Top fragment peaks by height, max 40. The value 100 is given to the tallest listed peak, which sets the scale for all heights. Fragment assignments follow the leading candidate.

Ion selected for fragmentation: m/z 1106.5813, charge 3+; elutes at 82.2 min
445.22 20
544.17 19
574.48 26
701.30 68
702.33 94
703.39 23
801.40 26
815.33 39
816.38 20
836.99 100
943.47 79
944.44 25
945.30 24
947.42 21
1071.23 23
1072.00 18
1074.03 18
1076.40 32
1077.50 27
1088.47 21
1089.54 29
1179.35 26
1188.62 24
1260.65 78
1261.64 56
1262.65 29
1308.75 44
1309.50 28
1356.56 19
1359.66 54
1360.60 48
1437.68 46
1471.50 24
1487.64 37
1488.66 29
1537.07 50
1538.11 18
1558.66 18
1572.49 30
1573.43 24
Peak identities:
mz,ion
445.22,y4
544.17,y5
702.33,y7
815.33,y8
943.47,y9
1356.56,y13
1471.50,y14
1558.66,y15
947.42,b6
1076.40,b7
1260.65,b9
1359.66,b10
1487.64,b11
801.40,b12++
836.99,b13++
1308.75,b22++
1437.68,b25++
1537.07,b27++
1572.49,b28++
703.39,y7 M+1
944.44,y9 M+1
1077.50,b7 M+1
1261.64,b9 M+1
1360.60,b10 M+1
1488.66,b11 M+1
Call: [+304.2071]-VQNTSLEAIVQNASSDN[+0.9840]QGIQLSAVQAAR - uncertain, 60%; or [+304.2071]-VQNTSLEAIVQNASSDNQ[+0.9840]GIQLSAVQAAR - outside chance, 15%; or [+304.2071]-VQNTSLEAIVQNASSDNQGIQ[+0.9840]LSAVQAAR - outside chance, 10%
Measured neutral mass: 3316.722 Da

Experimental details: The sample is from Homo sapiens. Experimental condition: material: retina (macular punch inferior to fovea); mixed in multiplex: post-mortem interval 12 h and 18 h, 7 donors; fraction: high pH fraction 25% acetonitrile. Proteolysis: trypsin. These are CID spectra acquired on Orbitrap Eclipse. Fragment masses are of low resolution, good to about 0.5 m/z.